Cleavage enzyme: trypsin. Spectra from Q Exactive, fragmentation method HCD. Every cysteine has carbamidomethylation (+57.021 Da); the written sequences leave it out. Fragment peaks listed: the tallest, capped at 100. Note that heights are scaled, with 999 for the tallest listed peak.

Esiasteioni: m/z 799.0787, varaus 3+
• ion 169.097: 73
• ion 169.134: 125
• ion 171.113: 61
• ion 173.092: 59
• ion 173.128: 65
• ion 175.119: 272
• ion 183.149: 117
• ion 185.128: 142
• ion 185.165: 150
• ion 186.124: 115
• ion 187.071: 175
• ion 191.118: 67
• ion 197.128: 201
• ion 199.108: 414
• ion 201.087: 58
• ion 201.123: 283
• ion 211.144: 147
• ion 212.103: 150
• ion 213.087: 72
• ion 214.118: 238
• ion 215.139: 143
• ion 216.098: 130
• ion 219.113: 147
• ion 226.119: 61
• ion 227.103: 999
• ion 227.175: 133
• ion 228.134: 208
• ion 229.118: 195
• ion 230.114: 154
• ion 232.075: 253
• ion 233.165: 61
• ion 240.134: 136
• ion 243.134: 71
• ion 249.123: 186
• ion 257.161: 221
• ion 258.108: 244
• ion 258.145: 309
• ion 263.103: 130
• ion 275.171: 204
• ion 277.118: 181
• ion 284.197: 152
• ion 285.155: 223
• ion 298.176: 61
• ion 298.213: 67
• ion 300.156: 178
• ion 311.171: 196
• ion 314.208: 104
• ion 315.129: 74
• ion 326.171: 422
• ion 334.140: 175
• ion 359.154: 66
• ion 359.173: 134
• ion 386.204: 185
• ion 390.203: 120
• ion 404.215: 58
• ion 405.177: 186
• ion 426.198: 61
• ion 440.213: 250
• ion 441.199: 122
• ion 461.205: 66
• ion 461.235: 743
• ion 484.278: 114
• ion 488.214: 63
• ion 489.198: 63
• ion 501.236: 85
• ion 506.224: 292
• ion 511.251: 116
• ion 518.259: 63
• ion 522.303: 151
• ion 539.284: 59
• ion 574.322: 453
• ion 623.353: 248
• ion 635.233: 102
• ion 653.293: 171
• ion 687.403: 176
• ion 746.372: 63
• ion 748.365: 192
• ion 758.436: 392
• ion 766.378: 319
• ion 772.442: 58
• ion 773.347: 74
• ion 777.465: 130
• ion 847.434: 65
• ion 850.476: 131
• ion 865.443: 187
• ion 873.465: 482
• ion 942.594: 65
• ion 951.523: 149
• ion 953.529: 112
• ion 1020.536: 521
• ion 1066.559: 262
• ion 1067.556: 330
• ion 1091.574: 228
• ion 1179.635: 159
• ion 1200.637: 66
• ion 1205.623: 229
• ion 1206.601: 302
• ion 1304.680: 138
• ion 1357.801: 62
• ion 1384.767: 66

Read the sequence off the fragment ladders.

For precursor m/z 799.0787 and charge 3+: neutral mass 2394.214 Da.

y series, C-terminal end first, starting from the mass of water plus a proton (19.018):
y2 275.171: +256.153 = possibly K + Q (order not shown)
y3 404.215: +129.044 = E
y4 461.235: +57.020 = G
y5 574.322: +113.087 = L/I
y6 687.403: +113.081 = L/I
y7 758.436: +71.033 = A
y8 873.465: +115.029 = D
y9 1020.536: +147.071 = F
y10 1091.574: +71.038 = A
y11 1205.623: +114.049 = N
y12 1304.680: +99.057 = V
MH+ exceeds the last y ion by 1090.54, corresponding to unidentified residues

Beginning at a proton (1.007), read the b ions from the N-terminus:
b2 249.123: +248.116 = possibly F + T (order not shown)
b4 506.224: +257.101 = possibly A + W, or C(+57.02) + P, or E + Q (order not shown)
b5 653.293: +147.069 = F
b6 766.378: +113.085 = L/I
b7 865.443: +99.065 = V

Between the cleavages of b 865.443 and y 1304.680, by the precursor mass: 226.11 = possibly E + P (order not shown)

Reading, N- to C-terminus: [248.116 Da][257.101 Da]FLV[226.11 Da]VNAFDALLGE[256.153 Da] (unresolved stretches are given as masses). Each L may be isoleucine.

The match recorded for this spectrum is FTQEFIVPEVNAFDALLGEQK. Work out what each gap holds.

FT accounts for the 248.116 gap (calc. 248.116).
QE accounts for the 257.101 gap (calc. 257.101).
PE accounts for the 226.11 gap (calc. 226.095).
QK accounts for the 256.153 gap (calc. 256.154).
Total: 2394.211 Da calculated, 2394.214 Da from the precursor.

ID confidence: 0.99
Identified fragments: [(249.123, "b2"), (257.161, "y2-H2O"), (258.145, "y2-NH3"), (275.171, "y2"), (284.197, "int LLG"), (285.155, "int VNA"), (298.213, "int ALL"), (300.156, "int DAL"), (315.129, "int GEQ"), (326.171, "int VPE"), (334.140, "int AFD"), (359.154, "int TQE"), (359.173, "b3-H2O"), (386.204, "y3-H2O"), (390.203, "int EFI"), (404.215, "y3"), (405.177, "int QEF"), (440.213, "int PEVN"), (461.235, "y4"), (488.214, "b4-H2O"), (489.198, "b4-NH3"), (506.224, "b4"), (511.251, "int PEVNA"), (518.259, "int QEFI"), (574.322, "y5"), (653.293, "b5"), (687.403, "y6"), (748.365, "b6-H2O"), (758.436, "y7"), (766.378, "b6"), (847.434, "b7-H2O"), (865.443, "b7"), (873.465, "y8"), (1020.536, "y9"), (1091.574, "y10"), (1205.623, "y11"), (1304.680, "y12")]